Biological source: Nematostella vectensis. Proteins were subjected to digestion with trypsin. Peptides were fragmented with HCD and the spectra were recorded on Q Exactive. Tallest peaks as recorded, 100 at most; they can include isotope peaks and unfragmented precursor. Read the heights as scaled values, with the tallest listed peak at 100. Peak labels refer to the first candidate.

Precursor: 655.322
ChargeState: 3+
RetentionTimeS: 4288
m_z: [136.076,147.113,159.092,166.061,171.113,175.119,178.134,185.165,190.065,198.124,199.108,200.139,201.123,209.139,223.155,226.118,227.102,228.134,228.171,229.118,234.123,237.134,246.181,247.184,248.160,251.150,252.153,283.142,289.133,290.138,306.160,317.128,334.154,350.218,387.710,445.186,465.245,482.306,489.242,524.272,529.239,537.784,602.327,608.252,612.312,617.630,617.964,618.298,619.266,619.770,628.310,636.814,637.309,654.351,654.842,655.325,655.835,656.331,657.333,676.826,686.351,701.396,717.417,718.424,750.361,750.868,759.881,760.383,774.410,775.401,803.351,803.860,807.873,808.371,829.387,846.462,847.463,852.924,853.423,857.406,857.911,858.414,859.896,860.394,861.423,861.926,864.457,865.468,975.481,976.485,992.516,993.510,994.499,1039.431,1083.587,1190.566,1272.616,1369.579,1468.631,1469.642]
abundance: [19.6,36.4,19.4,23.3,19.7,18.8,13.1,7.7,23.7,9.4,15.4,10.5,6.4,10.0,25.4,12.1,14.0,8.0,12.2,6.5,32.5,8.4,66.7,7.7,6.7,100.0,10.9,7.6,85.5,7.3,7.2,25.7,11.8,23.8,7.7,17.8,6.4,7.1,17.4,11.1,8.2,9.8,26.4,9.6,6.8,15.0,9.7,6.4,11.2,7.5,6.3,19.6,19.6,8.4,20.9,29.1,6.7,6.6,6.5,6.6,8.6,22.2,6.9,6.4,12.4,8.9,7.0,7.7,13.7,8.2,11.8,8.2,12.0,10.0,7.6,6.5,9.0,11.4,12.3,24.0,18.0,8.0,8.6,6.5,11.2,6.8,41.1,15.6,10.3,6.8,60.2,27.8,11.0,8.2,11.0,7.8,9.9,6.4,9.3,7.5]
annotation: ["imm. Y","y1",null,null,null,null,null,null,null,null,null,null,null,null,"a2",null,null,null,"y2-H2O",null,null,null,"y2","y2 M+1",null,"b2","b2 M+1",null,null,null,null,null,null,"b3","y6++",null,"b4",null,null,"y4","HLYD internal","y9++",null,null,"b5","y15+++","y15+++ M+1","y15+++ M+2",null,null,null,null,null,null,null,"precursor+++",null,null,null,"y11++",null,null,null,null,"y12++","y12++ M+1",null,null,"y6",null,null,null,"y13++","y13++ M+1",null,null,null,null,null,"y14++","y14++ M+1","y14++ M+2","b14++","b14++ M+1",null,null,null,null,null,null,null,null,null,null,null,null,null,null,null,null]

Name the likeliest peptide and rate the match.
LHVDFYDGDKHLYDVK
P(correct): 0.99